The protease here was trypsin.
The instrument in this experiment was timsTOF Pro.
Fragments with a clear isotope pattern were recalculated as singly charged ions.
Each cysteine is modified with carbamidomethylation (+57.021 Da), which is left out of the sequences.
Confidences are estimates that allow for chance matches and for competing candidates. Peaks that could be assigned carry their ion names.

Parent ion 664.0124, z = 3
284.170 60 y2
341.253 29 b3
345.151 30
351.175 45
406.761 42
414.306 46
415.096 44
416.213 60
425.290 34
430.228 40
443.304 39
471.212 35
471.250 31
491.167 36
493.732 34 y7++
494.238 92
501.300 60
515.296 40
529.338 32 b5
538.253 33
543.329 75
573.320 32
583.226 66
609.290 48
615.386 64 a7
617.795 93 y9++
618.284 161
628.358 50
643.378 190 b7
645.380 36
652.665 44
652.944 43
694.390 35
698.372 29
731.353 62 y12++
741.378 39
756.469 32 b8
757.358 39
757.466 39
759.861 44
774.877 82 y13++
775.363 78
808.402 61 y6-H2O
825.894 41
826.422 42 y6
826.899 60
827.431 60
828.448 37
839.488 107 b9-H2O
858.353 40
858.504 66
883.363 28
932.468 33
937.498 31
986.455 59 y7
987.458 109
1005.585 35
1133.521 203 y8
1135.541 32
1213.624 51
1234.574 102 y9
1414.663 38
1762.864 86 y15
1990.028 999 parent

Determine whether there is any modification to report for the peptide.
No, none.

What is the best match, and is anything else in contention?
KVITSGGITFCDQLWHK [99%]

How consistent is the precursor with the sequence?
Compared with the calculated m/z (664.0120), the error amounts to +0.6 ppm.

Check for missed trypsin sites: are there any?
Missed cleavages: 1; C-terminal to K1.

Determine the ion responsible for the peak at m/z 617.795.
The ion y9++ gives the peak at m/z 617.795; it corresponds to the last 9 residues (TFCDQLWHK), charge 2+.

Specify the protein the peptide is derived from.
Four and a half LIM domains protein 5 (FHL5, Q5TD97), residues 168 to 184.